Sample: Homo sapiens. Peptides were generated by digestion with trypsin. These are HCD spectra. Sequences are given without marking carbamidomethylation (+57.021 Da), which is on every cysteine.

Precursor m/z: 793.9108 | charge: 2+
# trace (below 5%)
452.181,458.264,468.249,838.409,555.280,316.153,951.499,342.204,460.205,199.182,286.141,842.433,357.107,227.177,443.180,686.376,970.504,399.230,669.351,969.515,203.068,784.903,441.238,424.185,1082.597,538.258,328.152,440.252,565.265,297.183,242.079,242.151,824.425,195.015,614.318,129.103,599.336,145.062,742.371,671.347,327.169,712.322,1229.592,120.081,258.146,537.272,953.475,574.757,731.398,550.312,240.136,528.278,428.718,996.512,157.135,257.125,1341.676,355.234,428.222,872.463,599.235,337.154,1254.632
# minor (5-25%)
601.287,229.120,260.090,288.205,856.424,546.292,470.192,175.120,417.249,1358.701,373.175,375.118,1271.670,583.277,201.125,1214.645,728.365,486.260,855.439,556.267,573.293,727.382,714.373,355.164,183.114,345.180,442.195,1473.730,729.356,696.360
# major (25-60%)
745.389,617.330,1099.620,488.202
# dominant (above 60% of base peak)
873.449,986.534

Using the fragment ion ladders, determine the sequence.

The precursor ion (m/z 793.9108, charge 2+) has a neutral mass of 1585.807 Da.

In the y series, reading runs from the C-terminus and begins at water plus a proton (19.018):
y1 175.120: +156.102 = R
y2 288.205: +113.085 = L/I
y3 417.249: +129.044 = E
y4 546.292: +129.043 = tentatively E
y5 617.330: +71.038 = A
y6 745.389: +128.059 = Q
y7 873.449: +128.060 = Q
y8 986.534: +113.085 = L/I
y9 1099.620: +113.086 = L/I
y10 1214.645: +115.025 = D
y11 1271.670: +57.025 = G
y12 1358.701: +87.031 = S
y13 1473.730: +115.029 = D
From: last y ion; to: whole peptide (MH+); difference: 113.08 = L/I

b ions read from the N-terminal end; the starting point is a proton (1.007):
b2 229.120: +228.113 = possibly D + L/I, or E + V, or M + P (order not shown)
b3 316.153: +87.033 = S
b4 373.175: +57.022 = G
b5 488.202: +115.027 = D
b6 601.287: +113.085 = L/I
b7 714.373: +113.086 = L/I
b8 842.433: +128.060 = Q

Together the steps give LDSGDLLQQA<129.043>ELR, with each open stretch written as its mass. Any L could be I.

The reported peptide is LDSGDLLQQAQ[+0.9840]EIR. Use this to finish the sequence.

The gap of 129.043 is Q[+0.9840], calculated 129.043.
Whole peptide: calculated 1585.795 Da, measured 1585.807.

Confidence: very strong, 99%
Annotation: 145.06 -> internal SG | 175.12 -> y1 | 199.18 -> internal LL-CO | 201.13 -> a2 | 203.07 -> internal DS | 227.18 -> internal LL | 229.12 -> b2 | 242.08 -> internal DSG-H2O | 242.15 -> internal LQ | 257.13 -> internal QQ | 260.09 -> internal DSG | 286.14 -> internal GDL | 288.21 -> y2 | 316.15 -> b3 | 342.20 -> internal DLL | 345.18 -> a4 | 355.16 -> b4-H2O | 355.23 -> internal LLQ | 373.18 -> b4 | 375.12 -> internal DSGD | 417.25 -> y3 | 428.22 -> y7-H2O²⁺ | 428.72 -> y7-NH3²⁺ | 460.21 -> a5 | 470.19 -> b5-H2O | 488.20 -> b5 | 528.28 -> y4-H2O | 546.29 -> y4 | 550.31 -> y9²⁺ | 573.29 -> a6 | 583.28 -> b6-H2O | 601.29 -> b6 | 617.33 -> y5 | 671.35 -> y12-NH3²⁺ | 686.38 -> a7 | 696.36 -> b7-H2O | 714.37 -> b7 | 727.38 -> y6-H2O | 728.37 -> y6-NH3 | 745.39 -> y6 | 784.90 -> precursor-H2O²⁺ | 824.43 -> b8-H2O | 842.43 -> b8 | 855.44 -> y7-H2O | 856.42 -> y7-NH3 | 873.45 -> y7 | 969.52 -> y8-NH3 | 986.53 -> y8 | 1082.60 -> y9-NH3 | 1099.62 -> y9 | 1214.65 -> y10 | 1254.63 -> y11-NH3 | 1271.67 -> y11 | 1341.68 -> y12-NH3 | 1358.70 -> y12 | 1473.73 -> y13